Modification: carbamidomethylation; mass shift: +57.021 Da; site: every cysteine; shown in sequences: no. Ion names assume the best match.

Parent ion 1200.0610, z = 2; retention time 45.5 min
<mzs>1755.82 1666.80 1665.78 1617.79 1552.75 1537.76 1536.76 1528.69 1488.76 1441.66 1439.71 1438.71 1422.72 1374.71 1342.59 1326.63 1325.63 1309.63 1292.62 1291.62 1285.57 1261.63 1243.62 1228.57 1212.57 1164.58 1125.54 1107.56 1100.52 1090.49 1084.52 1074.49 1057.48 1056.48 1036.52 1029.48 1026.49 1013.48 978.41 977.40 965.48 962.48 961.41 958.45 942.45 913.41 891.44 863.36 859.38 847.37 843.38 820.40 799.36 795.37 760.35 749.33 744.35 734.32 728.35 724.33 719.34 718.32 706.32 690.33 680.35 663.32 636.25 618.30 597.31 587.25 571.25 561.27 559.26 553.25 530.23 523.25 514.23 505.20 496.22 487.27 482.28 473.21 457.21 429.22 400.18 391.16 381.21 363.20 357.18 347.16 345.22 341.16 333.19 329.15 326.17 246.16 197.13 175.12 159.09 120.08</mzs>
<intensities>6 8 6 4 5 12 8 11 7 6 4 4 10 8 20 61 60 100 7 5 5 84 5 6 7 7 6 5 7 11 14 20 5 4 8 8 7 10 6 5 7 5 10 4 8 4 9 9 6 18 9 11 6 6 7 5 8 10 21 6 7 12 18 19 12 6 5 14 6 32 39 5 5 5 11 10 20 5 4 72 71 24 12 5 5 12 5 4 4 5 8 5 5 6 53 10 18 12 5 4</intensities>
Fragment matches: 175.12 y1, 246.16 y2, 345.22 y3, 482.28 y4, 597.31 y5, 728.35 y6, 843.38 y7, 942.45 y8, 1013.48 y9, 1084.52 y10, 1212.57 y12, 1325.63 y13, 663.32 y13 2+, 1438.71 y14, 1552.75 y15, 197.13 b2, 326.17 b3, 457.21 b4, 514.23 b5, 571.25 b6, 718.32 b7, 847.37 b8, 961.41 b9, 1074.49 b10, 496.22 b5-H2O, 553.25 b6-H2O, 1056.48 b10-H2O, 429.22 a4, 690.33 a7, 357.18 int ENL, 391.16 int FEN, 120.08 F immonium, 1057.48 b10-H2O 13C, 1326.63 y13 13C, 1439.71 y14 13C
Peptide candidates:
  [Delta:H(2)C(2)]-LGEMGGFENLP[Oxidation]GAAAVDMDHVAR - 0.70
  [Delta:H(2)C(2)]-LGEMGGFENLPGAAAVDM[Oxidation]DHVAR - 0.10
  [Delta:H(2)C(2)]-LGEM[Oxidation]GGFENLPGAAAVDMDHVAR - 0.10
The fragments leave the site open.
Precursor neutral mass: 2398.107 Da

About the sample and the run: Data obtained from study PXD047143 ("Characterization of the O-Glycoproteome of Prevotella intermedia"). The sample is from Prevotella intermedia ATCC 25611 = DSM 20706. Conditions of this sample: strain: ATCC 25611. The proteins were cleaved with trypsin. The peptides were measured on Orbitrap Fusion Lumos.